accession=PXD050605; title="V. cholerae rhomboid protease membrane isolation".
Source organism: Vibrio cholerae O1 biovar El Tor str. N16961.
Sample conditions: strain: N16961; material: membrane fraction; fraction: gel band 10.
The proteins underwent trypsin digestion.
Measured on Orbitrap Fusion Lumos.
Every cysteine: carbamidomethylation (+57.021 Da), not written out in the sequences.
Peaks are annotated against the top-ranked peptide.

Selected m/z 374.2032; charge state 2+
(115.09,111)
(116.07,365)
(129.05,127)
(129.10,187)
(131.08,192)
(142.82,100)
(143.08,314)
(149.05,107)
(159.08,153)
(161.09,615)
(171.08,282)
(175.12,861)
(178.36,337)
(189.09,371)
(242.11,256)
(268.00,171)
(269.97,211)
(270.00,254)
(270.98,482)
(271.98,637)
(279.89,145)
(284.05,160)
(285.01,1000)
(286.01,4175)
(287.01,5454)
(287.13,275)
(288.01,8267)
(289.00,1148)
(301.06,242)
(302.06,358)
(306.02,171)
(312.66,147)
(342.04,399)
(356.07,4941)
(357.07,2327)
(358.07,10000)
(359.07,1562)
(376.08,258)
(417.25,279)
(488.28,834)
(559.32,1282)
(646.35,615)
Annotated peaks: 559.32 y5, 175.12 y1, 488.28 y4, 161.09 a2, 646.35 y6, 189.09 b2, 171.08 b2-H2O, 417.25 y3, 287.13 y2-NH3, 242.11 b3-H2O
Putative IDs: {"TSAALER": "90%"}
Elemental formula: C30H54N10O12
Theoretical neutral mass: 746.3923 Da
Precursor mass error: -0.6 ppm
Backbone bonds with an ion: 5 of 6
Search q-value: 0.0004
Protein: Acetyl-coenzyme A carboxylase carboxyl transferase subunit beta (accD, Q9KTA3)
Protein's organism: Vibrio cholerae
Order taken from the database: L5-E6